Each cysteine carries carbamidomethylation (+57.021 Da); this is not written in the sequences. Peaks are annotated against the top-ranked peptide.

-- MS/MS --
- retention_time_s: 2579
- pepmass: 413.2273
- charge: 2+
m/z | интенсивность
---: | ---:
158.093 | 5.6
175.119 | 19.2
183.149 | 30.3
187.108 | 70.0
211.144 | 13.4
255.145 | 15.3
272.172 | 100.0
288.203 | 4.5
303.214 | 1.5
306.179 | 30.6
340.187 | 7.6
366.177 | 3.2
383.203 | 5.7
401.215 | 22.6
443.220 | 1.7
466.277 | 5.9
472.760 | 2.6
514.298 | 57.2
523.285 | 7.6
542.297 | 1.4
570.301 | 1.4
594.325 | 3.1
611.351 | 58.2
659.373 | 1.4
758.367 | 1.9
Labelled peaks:
y1 +R: 175.119
y2 +P: 272.172
y3 +E: 401.215
y4 +L: 514.298
y5 +P: 611.351
y5++: 306.179
y1-NH3: 158.093
y2-NH3: 255.145
y3-H2O: 383.203
y5-NH3: 594.325
a2: 187.108
PL-CO internal: 183.149
PL internal: 211.144
PLE internal: 340.187
Match: DVPLEPR
Confidence: confident
Other candidates: n/a
Modified residues: none | Elemental formula: C36H60N10O12 | Bond coverage: 5 of 6 | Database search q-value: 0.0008 | Observed mass: 824.440 Da | Order not shown by the fragments: D1-V2

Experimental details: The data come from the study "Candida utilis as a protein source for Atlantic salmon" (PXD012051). The sample is from Salmo salar. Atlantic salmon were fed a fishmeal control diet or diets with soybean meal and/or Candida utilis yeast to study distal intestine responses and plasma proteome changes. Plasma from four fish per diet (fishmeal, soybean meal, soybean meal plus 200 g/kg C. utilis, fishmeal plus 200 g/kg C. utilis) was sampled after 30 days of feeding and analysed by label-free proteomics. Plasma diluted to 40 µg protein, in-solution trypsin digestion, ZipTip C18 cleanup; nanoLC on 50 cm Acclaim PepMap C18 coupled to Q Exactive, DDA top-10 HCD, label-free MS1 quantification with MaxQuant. Recorded for this sample: material: blood plasma. Proteolytic enzyme: trypsin. Instrument used: Q Exactive.